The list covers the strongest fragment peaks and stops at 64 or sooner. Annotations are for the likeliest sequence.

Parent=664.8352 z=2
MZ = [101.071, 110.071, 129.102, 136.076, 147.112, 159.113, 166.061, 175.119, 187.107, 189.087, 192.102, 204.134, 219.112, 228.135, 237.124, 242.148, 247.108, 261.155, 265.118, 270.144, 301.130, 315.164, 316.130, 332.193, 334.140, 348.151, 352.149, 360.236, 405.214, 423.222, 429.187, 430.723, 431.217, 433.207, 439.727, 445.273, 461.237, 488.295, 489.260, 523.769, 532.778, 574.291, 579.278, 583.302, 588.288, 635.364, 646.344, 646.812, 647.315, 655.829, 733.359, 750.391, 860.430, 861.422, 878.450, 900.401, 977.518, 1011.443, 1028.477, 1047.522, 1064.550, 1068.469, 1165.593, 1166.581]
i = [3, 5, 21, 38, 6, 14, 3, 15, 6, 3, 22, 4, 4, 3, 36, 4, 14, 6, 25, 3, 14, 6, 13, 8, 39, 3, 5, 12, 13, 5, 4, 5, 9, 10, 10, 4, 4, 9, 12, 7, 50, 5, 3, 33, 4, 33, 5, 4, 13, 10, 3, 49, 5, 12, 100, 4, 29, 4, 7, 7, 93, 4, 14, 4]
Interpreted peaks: 175.119: y1 +R, 360.236: y3 +GK, 488.295: y4 +Q, 635.364: y5 +F, 750.391: y6 +D, 878.450: y7 +Q, 439.727: y7^2, 977.518: y8 +V, 489.260: y8^2, 1064.550: y9 +S, 532.778: y9^2, 1165.593: y10 +T, 583.302: y10^2, 265.118: b2 +YT, 352.149: b3 +S, 579.278: b5 +VQ, 733.359: y6-NH3, 861.422: y7-NH3, 430.723: y7-H2O^2, 431.217: y7-NH3^2, 1047.522: y9-NH3, 523.769: y9-H2O^2, 247.108: b2-H2O, 334.140: b3-H2O, 433.207: b4-H2O, 237.124: a2, 655.829: prec-H2O^2, 159.113: int. SV-CO, 187.107: int. SV, 189.087: int. TS, 228.135: int. VQ, 315.164: int. SVQ, 101.071: imm. Q, 136.076: imm. Y
Rank 1: YTSVQDFQGKR (confident, 99%)
Chemical formula: C58H89N17O19; Explained intensity: 78%; Bonds covered: 9 of 10; Source protein: ATP phosphoribosyltransferase (hisG, F0RCP4); Position in protein: 104-114; Order not shown by the fragments: G9-K10

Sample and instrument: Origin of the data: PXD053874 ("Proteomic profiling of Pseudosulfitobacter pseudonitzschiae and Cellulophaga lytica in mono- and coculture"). Organisms in this study: Cellulophaga lytica and Pseudosulfitobacter pseudonitzschiae. The sample: material: cells from agar colonies; medium: RMAR agar (1.2% agar). Digestion was done with trypsin. Fragmentation: HCD; instrument: Orbitrap Exploris 480.